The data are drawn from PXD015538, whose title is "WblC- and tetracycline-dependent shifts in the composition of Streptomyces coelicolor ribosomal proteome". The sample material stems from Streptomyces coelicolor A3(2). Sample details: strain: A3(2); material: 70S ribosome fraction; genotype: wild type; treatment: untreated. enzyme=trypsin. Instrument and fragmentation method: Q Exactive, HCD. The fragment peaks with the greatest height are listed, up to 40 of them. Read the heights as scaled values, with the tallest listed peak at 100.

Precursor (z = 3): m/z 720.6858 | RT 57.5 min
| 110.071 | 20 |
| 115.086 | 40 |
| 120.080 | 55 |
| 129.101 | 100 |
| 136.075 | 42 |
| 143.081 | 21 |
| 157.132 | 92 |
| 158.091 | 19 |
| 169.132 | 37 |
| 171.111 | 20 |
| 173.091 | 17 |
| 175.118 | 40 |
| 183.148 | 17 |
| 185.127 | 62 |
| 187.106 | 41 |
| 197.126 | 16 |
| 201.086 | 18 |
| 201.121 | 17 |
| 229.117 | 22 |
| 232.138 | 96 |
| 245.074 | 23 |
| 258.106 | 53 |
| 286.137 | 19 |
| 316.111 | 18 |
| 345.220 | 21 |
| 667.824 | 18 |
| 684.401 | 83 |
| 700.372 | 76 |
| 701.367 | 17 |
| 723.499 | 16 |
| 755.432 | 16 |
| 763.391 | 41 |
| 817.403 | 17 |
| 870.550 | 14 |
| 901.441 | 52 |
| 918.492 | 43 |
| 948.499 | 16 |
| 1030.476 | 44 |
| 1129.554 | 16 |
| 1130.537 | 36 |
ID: LAEDVADLGFVESNPKQDGR
Probability correct: 90%
Mods: none; Calculated monoisotopic mass: 2159.0495 Da; Precursor mass error: -6.4 ppm; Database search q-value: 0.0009; Protein match: Translation initiation factor IF-3 (infC, O88060); Neutral mass: 2159.036 Da
Assignments:
- immonium F, 120.080
- a2, 157.132
- y1-NH3, 158.091
- y1, 175.118
- b2, 185.127
- y2, 232.138
- internal DVA, 286.137
- internal AED, 316.111
- y6, 700.372
- y8, 901.441
- y9, 1030.476
- y10, 1129.554